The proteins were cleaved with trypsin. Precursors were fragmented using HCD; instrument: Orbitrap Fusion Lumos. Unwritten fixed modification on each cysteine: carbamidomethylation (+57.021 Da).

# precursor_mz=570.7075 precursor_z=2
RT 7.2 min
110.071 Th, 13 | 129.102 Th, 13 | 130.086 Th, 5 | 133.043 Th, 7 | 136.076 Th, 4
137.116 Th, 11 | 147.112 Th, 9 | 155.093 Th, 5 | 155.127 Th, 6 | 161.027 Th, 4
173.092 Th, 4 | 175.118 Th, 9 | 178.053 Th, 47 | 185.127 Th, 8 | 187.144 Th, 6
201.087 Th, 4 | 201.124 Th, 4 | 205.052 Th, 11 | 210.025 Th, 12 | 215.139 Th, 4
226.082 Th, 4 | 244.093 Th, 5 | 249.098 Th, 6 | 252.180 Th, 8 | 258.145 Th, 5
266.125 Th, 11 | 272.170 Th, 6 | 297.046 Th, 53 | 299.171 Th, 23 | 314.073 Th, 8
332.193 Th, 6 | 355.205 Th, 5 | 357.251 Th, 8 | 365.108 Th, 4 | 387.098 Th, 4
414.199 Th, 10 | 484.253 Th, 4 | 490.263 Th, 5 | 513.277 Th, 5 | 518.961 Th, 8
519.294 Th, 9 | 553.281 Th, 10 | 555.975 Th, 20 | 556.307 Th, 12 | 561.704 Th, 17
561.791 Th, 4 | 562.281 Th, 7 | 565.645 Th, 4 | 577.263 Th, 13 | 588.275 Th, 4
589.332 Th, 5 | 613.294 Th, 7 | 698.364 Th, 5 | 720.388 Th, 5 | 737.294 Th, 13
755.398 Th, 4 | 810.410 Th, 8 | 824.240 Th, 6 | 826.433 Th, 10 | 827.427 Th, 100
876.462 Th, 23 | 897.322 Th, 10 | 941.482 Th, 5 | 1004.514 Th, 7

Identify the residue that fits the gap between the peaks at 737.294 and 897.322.
Spacing 160.028 -> cysteine (C) with carbamidomethylation, residue mass 160.031.

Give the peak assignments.
133.043 C(cam) immonium; 136.076 Y immonium; 185.127 y1; 226.082 b2-H2O; 244.093 b2; 299.171 y2; 387.098 b3-NH3; 414.199 y3; 561.704 precursor-H2O²⁺; 577.263 y4; 737.294 y5; 824.240 b6-H2O; 897.322 y6

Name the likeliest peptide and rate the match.
QDCCYDNR(+10)
ID confidence: 99%
Also possible: none in contention